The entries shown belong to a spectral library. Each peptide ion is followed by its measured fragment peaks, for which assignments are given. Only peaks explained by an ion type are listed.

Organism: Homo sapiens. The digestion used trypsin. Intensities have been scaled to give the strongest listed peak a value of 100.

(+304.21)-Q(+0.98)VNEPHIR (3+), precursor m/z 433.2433
158.092   4 [y1-NH3]
175.118   43 [y1]
207.123   7 [internal-PH-CO]
213.134   13 [y3²⁺]
223.154   12 [internal-HI-CO]
235.118   47 [internal-PH]
251.149   11 [internal-HI]
261.660   11 [y4²⁺]
271.175   8 [y2-NH3]
288.202   29 [y2]
305.213   51 [whole tag]
348.202   6 [internal-PHI]
406.261   31 [a1]
408.234   15 [y3-NH3]
425.261   45 [y3]
505.287   17 [y4-NH3]
505.329   14 [a2]
515.313   4 [b2-H2O]
522.313   100 [y4]
533.324   51 [b2]
619.372   10 [a3]
633.346   14 [y5-H2O]
647.367   40 [b3]
651.356   5 [y5]
748.372   5 [y6-NH3]
748.414   3 [a4]
765.398   13 [y6]
776.410   6 [b4]
864.466   8 [y7]
Posterior probability: 99%

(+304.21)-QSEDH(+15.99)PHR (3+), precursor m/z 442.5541
158.092   22 [y1-NH3]
175.118   100 [y1]
205.118   13 [y3²⁺]
207.123   7 [internal-PH-CO]
235.118   11 [internal-PH]
273.132   8 [y4-NH3²⁺]
295.150   6 [y2-NH3]
305.213   40 [whole tag]
312.177   19 [y2]
392.203   8 [y3-NH3]
405.277   16 [a1]
409.230   44 [y3]
433.272   48 [b1]
502.293   10 [b2-H2O]
520.304   17 [b2]
545.257   15 [y4-NH3]
562.284   15 [y4]
660.283   5 [y5-NH3]
677.310   24 [y5]
788.342   10 [y6-H2O]
893.384   11 [y7]
Posterior probability: 90%

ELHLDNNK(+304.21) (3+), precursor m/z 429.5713
215.138   4 [a2]
305.213   100 [whole tag]
362.181   85 [b3-H2O]
364.233   3 [internal-LHL]
366.176   12 [internal-HLD]
380.192   31 [b3]
451.319   45 [y1]
475.265   13 [b4-H2O]
479.260   3 [internal-LHLD]
480.219   6 [internal-HLDN]
493.275   3 [b4]
548.335   6 [y2-NH3]
565.362   3 [y2]
590.292   22 [b5-H2O]
608.302   8 [b5]
704.335   4 [b6-H2O]
722.346   2 [b6]
819.362   2 [b7-NH3]
Posterior probability: 99%

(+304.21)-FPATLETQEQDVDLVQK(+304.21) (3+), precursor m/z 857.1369
230.112   18 [internal-TQ]
240.097   14 [internal-QE-H2O]
244.091   8 [internal-QD]
258.107   17 [internal-QE]
305.213   21 [whole tag]
330.128   6 [internal-DVD]
341.145   10 [internal-ETQ-H2O]
359.155   9 [internal-ETQ]
424.287   17 [a1]
451.319   83 [y1]
452.282   100 [b1]
561.367   15 [y2-H2O]
562.351   32 [y2-NH3]
579.378   92 [y2]
620.372   43 [b3]
678.446   55 [y3]
703.409   35 [b4-H2O]
721.419   69 [b4]
791.530   18 [y4]
816.493   11 [b5-H2O]
834.503   41 [b5]
906.557   30 [y5]
935.552   7 [a6]
963.546   86 [b6]
1005.624   9 [y6]
1046.582   13 [b7-H2O]
1064.594   25 [b7]
1120.647   7 [y7]
1174.641   7 [b8-H2O]
1192.651   15 [b8]
1193.656   21 [b8+i]
1321.695   12 [b9]
Posterior probability: 99%